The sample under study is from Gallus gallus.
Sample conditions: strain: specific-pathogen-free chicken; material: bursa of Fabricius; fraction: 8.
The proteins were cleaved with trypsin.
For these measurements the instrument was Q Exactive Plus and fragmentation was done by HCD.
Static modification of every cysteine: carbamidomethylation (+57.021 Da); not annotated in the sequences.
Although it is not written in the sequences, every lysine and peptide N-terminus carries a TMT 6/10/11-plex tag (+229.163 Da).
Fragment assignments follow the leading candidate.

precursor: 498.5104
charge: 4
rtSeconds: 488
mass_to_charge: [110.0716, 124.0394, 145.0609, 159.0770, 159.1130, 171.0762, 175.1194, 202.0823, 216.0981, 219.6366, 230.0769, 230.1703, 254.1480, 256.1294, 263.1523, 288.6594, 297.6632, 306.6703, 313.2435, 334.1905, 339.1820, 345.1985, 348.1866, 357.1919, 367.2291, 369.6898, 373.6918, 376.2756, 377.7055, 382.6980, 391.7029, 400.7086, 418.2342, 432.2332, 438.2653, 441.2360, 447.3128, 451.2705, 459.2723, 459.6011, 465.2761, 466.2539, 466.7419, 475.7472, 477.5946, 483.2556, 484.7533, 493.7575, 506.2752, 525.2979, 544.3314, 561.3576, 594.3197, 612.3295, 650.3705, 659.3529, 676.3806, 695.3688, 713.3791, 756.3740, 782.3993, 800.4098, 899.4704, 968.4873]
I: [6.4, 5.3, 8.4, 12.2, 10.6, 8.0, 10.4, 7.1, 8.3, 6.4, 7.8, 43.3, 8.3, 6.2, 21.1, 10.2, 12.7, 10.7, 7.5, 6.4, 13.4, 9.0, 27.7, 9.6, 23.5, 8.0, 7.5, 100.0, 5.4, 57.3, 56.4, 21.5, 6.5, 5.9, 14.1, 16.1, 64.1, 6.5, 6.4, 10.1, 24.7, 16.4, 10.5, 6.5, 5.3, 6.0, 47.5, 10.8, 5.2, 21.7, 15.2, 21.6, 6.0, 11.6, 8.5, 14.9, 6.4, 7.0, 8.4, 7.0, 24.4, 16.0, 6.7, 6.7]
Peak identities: imm(H) at 110.0716, int(GS) at 145.0609, int(AS) at 159.0770, int(SN) at 202.0823, int(SAG) at 216.0981, b2^2 at 219.6366, int(ND) at 230.0769, intact tag at 230.1703, b3-H2O^2 at 254.1480, b3^2 at 263.1523, b4-H2O^2 at 297.6632, b4^2 at 306.6703, b5-H2O^2 at 348.1866, b5^2 at 357.1919, b1 at 367.2291, y1 at 376.2756, b6-H2O^2 at 391.7029, b6^2 at 400.7086, b2 at 438.2653, b7-H2O^2 at 441.2360, y2 at 447.3128, b8-H2O^2 at 484.7533, b8^2 at 493.7575, b3 at 525.2979, y3-NH3 at 544.3314, y3 at 561.3576, b4-H2O at 594.3197, b4 at 612.3295, y4-NH3 at 659.3529, y4 at 676.3806, b5-H2O at 695.3688, b5 at 713.3791, b6-H2O at 782.3993, b6 at 800.4098, b7 at 899.4704
Suggested sequence: HASSTSVSAGSNDNAK
Estimated probability: 0.99
Elemental formula: C75[13C]8H137N23[15N]2O31
Precursor mass error: +0.2 ppm
Intensity explained: 70%
Bonds covered: 12 of 15
From protein: Glutaredoxin-3 (GLRX3, A0A8V0X242)
Residues: 108-123
Order taken from the database: A9-N12